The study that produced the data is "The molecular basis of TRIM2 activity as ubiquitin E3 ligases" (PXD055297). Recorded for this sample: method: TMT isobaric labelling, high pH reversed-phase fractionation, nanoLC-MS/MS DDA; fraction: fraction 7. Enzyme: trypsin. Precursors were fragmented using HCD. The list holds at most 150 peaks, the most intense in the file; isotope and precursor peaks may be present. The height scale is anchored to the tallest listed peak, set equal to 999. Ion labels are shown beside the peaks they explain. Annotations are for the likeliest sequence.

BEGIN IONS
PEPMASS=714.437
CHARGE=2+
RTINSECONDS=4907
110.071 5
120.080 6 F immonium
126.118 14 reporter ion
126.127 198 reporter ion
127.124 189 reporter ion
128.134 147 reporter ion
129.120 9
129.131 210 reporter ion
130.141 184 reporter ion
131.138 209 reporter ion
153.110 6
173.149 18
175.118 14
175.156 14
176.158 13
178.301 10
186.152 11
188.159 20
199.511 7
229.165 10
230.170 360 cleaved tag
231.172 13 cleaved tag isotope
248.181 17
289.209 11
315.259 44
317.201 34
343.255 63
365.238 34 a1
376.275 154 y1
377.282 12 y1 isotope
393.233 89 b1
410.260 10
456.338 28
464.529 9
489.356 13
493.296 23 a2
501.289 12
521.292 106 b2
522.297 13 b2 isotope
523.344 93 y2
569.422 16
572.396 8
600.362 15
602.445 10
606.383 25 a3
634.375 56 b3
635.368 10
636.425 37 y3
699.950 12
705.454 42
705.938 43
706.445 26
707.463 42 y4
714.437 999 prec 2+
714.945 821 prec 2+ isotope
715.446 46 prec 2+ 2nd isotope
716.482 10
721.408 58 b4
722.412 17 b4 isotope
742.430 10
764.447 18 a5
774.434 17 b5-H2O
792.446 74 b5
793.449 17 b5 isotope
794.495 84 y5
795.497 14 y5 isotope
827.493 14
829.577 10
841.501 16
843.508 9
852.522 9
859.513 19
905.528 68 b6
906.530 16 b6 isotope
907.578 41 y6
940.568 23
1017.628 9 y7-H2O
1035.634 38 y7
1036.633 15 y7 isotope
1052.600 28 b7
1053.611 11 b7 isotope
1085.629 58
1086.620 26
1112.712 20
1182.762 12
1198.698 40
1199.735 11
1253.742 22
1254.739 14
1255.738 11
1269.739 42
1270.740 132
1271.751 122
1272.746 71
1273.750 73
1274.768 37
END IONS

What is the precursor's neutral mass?
Computed: 1426.859 Da. Method: (m/z − 1.00728) × 2.

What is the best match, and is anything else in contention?
[TMT6plex]-YQLSAIFK[TMT6plex] (99%)

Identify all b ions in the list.
b1, b2, b3, b4, b5, b6 and b7.

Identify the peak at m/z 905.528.
That's b6 at m/z 905.528, in other words the first 6 residues (YQLSAI), charge 1+.